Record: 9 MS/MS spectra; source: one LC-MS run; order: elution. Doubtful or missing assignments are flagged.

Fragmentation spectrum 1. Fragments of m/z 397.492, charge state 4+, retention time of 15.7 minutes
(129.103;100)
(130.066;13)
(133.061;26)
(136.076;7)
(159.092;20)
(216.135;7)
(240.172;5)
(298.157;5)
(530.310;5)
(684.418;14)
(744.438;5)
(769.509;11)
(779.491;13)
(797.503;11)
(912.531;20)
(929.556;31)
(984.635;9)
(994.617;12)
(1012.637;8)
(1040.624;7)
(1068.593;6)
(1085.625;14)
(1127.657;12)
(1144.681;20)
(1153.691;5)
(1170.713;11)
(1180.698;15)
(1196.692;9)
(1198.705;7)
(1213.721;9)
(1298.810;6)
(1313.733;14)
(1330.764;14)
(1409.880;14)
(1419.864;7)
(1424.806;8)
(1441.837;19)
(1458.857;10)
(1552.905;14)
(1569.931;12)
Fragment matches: none
Possible peptides: unassigned

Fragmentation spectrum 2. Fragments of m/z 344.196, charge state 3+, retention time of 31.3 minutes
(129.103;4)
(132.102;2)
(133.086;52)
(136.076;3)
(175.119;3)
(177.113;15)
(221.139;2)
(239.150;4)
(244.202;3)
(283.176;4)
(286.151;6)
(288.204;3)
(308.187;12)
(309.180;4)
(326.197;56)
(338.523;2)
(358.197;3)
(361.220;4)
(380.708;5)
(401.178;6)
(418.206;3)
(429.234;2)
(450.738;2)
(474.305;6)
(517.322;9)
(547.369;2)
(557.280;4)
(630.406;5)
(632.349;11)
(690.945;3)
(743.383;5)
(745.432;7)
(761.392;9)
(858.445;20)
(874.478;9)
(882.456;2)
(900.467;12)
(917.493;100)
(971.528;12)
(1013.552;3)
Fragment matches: 132.102: y1; 288.204: y2; 474.305: y4; 630.406: y5; 745.432: y6; 874.478: y7; 286.151: b2; 401.178: b3; 557.280: b4; 743.383: b6; 882.456: b7-NH3; 338.523: precursor-NH3^3
Possible peptides:
* REDRSVRL 90%
Bonds covered: 6 of 7

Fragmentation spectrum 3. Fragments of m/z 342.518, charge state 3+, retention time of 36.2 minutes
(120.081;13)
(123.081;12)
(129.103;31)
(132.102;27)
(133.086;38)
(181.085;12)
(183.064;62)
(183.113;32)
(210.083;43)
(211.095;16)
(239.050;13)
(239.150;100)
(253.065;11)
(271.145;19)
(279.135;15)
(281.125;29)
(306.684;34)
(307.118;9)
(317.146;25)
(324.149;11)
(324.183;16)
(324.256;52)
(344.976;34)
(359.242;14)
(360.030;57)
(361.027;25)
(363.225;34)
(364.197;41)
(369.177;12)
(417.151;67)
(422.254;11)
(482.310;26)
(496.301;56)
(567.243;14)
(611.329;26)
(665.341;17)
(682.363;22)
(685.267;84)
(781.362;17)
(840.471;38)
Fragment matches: 132.102: y1; 359.242: y3; 496.301: y4; 611.329: y5; 682.363: y6; 665.341: y6-NH3
Possible peptides:
* IETADHARL 90%
Bonds covered: 5 of 8

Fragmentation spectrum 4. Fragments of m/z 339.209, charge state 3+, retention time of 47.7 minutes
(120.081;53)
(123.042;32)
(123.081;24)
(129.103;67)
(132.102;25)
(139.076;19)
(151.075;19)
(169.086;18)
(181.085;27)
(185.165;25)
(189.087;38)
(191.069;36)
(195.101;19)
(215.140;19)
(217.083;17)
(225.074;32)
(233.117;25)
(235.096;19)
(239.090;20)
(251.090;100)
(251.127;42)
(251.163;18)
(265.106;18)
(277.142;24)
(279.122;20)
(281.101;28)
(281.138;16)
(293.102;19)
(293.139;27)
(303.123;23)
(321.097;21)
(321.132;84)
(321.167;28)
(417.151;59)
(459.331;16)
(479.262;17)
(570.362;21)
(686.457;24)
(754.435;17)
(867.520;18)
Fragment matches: 132.102: y1; 459.331: y4; 686.457: y6; 217.083: b2; 570.362: y5-NH3; 189.087: a2
Possible peptides:
* SELVQKAKL 75%
* TIENVKAKI 15%

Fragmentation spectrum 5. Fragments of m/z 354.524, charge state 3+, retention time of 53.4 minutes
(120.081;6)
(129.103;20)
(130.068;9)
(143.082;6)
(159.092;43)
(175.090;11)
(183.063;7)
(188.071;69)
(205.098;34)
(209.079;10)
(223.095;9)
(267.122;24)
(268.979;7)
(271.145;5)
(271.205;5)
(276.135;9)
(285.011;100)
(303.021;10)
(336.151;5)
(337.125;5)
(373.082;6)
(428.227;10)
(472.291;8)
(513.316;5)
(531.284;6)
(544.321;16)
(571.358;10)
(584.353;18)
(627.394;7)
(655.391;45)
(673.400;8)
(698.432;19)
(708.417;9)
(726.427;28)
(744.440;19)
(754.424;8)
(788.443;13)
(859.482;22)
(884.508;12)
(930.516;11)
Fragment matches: 205.098: y1; 276.135: y2; 788.443: y6; 859.482: y7; 930.516: y8; 175.090: a2; 531.284: precursor^2; 428.227: internal AAER; 513.316: internal ERVK; 159.092: immonium W
Possible peptides:
* MAAERVKAW 99%
Bonds covered: 5 of 8

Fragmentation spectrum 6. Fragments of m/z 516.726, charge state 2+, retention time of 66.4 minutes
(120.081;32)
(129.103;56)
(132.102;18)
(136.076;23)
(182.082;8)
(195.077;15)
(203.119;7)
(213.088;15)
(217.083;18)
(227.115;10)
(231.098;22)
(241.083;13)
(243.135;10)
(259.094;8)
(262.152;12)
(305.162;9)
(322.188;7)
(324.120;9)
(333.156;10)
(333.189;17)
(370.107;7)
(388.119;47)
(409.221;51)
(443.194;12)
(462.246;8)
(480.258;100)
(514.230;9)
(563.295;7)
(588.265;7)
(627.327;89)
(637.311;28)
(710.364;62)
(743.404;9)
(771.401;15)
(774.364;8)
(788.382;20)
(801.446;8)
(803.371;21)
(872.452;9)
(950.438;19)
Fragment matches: 322.188: y2; 409.221: y3; 480.258: y4; 627.327: y5; 774.364: y6; 259.094: b2; 305.162: y2-NH3; 462.246: y4-H2O; 710.364: y6-CH4SO; 241.083: b2-H2O; 388.119: b3-H2O; 803.371: b7-CH4SO; 231.098: a2; 120.081: immonium F
Possible peptides:
* EEM(ox)FASRF 99%
Bonds covered: 5 of 7

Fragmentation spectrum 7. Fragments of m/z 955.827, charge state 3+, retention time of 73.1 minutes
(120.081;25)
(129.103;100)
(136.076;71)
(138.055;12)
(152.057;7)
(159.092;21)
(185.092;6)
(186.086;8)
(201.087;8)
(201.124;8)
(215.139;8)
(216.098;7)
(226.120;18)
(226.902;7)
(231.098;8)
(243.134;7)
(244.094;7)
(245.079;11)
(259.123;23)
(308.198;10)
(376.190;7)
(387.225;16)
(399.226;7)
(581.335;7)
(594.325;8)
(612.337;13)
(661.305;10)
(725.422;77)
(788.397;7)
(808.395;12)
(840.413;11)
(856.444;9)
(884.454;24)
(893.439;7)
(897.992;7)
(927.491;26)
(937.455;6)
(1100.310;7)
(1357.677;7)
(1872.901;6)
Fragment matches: none
Possible peptides: unknown

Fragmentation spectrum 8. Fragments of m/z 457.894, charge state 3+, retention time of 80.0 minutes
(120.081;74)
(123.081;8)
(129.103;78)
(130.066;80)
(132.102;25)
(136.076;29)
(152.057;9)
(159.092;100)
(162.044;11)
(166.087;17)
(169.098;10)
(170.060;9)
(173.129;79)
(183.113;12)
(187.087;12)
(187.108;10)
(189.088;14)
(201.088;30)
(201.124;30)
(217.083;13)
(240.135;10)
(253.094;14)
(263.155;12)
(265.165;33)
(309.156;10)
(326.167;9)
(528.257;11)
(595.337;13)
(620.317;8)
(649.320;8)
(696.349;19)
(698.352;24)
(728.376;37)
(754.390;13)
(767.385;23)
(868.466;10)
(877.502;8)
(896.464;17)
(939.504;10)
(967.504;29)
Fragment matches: none
Possible peptides: no peptide assigned

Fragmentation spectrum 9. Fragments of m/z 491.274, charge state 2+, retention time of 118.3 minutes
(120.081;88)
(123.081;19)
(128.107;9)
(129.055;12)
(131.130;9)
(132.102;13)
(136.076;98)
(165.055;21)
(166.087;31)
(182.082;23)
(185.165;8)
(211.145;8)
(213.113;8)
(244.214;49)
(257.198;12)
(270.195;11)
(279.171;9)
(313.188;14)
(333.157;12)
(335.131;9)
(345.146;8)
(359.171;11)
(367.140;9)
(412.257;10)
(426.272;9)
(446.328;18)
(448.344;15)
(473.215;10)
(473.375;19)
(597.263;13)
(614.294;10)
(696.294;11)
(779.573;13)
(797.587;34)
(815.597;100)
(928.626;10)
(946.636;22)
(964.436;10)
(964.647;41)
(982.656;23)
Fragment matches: 166.087: y1; 279.171: y2; 333.157: b3; 473.215: b5-H2O; 120.081: immonium F
Possible peptides:
* NAFASVILF 35%
* other 65%

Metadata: The sample derives from Homo sapiens. Sample details: material: lung tumor tissue; clinical group: non-small cell lung carcinoma; extract: MHC class I immunoprecipitation (W6/32), eluted peptides. No protease was used to prepare these peptides. Spectrometer: orbitrap.